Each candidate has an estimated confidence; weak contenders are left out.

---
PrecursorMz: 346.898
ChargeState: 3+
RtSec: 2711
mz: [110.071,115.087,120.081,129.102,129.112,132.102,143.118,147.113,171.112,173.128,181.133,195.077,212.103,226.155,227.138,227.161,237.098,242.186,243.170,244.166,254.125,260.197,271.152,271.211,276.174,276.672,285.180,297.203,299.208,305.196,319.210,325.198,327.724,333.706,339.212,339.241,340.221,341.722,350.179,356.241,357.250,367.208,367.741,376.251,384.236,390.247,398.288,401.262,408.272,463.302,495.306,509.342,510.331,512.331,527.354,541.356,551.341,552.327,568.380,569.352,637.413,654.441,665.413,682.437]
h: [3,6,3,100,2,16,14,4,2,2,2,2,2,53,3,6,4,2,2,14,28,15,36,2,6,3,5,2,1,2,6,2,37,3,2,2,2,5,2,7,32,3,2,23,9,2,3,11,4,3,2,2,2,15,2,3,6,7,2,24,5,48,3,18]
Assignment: NRIKGIPKL [0.99]
Elemental formula: C47H87N15O11; Matched intensity: 59%; Bond coverage: 7 of 8; Protein: DNA topoisomerase 2-alpha (TOP2A, P11388); Location: 433-441; Species: Homo sapiens; Order not fixed by the main ion series: N1-R2
Matched peaks: 226.155 int. PK; 654.441 a(6); 271.152 b(2); 357.250 y(3); 254.125 b(2)-17; 569.352 b(5); 682.437 b(6); 132.102 y(1); 260.197 y(2); 512.331 b(4); 143.118 int. GI-28; 384.236 b(3); 552.327 b(5)-17; 356.241 a(3); 551.341 b(5)-18; 276.174 b(5)-18(2+); 285.180 b(5)(2+); 341.722 b(6)(2+); 541.356 a(5); 367.208 b(3)-17; 398.288 int. RIK; 665.413 b(6)-17; 495.306 b(4)-17; 340.221 y(3)-17; 243.170 y(2)-17; 242.186 y(2)-18; 171.112 int. GI; 339.241 y(3)-18; 527.354 y(5); 129.112 imm R; 390.247 b(7)(2+); 510.331 y(5)-17; 299.208 int. IKG

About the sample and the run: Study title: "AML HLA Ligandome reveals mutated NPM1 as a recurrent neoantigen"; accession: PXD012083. The sample was prepared from Homo sapiens. Undigested sample; no protease applied. The method of fragmentation was HCD.